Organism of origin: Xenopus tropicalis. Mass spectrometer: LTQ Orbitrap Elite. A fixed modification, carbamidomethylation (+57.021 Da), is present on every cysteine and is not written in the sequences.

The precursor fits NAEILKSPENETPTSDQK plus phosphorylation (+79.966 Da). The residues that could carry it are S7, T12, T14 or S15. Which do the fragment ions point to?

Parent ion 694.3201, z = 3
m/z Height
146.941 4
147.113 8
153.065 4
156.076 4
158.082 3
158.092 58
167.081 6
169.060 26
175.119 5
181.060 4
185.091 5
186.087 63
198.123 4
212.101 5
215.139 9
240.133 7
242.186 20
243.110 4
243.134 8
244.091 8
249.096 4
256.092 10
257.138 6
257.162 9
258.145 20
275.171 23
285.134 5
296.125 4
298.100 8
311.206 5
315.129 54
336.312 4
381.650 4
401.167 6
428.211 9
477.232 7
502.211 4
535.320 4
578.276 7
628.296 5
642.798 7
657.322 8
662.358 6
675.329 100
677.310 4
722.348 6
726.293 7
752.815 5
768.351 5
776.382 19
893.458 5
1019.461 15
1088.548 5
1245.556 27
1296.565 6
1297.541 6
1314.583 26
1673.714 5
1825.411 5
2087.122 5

Localized to S7: NAEILKS(ph)PENETPTSDQK. Take y7 at 776.382, y9 at 1019.461 and y11 at 1245.556: this evidence fits S7 and not T12. Ion evidence (y6 at 675.329, y7 at 776.382 and y11 at 1245.556) fits S7, not T14. The site that agrees with y6 at 675.329, y7 at 776.382 and y11 at 1245.556 is S7 and not S15.

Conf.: firm
Fragment assignments: y1 +K at 147.11, y2 +Q at 275.17, y4 +SD at 477.23, y5 +T at 578.28, y6 +P at 675.33, y7 +T at 776.38, y9 +NE at 1019.46, y11 +PE at 1245.56, b2 +NA at 186.09, b3 +E at 315.13, b4 +I at 428.21, y2-H2O at 257.16, y2-NH3 at 258.15, y6-H2O at 657.32, y12-H3PO4 at 1314.58, b2-NH3 at 169.06, b3-NH3 at 298.10, a2 at 158.09, internal EI-CO at 215.14, internal LK at 242.19, internal EI at 243.13, internal EN at 244.09, internal PTSD at 401.17